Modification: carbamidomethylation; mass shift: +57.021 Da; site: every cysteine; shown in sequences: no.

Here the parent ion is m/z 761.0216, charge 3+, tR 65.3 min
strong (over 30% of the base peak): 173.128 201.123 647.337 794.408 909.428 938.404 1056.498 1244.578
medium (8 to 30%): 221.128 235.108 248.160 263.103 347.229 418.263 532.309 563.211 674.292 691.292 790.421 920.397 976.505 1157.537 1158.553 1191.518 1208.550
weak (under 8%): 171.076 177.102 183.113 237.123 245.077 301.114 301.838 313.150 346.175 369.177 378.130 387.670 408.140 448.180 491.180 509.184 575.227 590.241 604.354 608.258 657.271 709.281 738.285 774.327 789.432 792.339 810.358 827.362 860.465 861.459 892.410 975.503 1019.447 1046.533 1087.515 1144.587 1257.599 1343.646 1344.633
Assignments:
  248.16 y2+ +TK
  347.23 y3+ +V
  418.26 y4+ +A
  532.31 y5+ +N
  647.34 y6+ +D
  794.41 y7+ +F
  909.43 y8+ +D
  1056.50 y9+ +F
  1157.54 y10+ +T
  1244.58 y11+ +S
  1343.65 y12+ +V
  201.12 b2+ +VT
  608.26 b5+ +YN[Deamidated]E
  810.36 b7+ +TT
  938.40 b8+ +Q
  892.41 y8-NH3+
  183.11 b2-H2O+
  346.18 b3-H2O+
  590.24 b5-H2O+
  691.29 b6-H2O+
  792.34 b7-H2O+
  920.40 b8-H2O+
  1208.55 b11-NH3+
  173.13 a2+
  235.11 int FD-CO
  245.08 int N[Deamidated]E
  263.10 int FD
  301.11 int DNA
  378.13 int DFD
  408.14 int YN[Deamidated]E
  448.18 int FDNA
  509.18 int TYN[Deamidated]E
Possible sequences:
1) VTYN[Deamidated]ETTQVSTFDFDNAVTK 0.98
Molecular formula: C100H149N23O38; Calculated monoisotopic mass: 2280.0434 Da; Precursor error: -0.2 ppm; Protein match: Aminopeptidase (SMACR_00380, A0A8S8ZP02); Stretches of unproven order: V1-T2, Y3-E5, T19-K20

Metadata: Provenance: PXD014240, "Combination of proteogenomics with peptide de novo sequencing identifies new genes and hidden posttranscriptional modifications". This sample is of Sordaria macrospora origin. Recorded for this sample: strain: R19027 (wild type); genotype: wild type; genome: PRJNA391581; material: mycelium; time: 7 days; medium: BMM liquid medium; method: trypsin digestion, pH 8. The protease used was trypsin.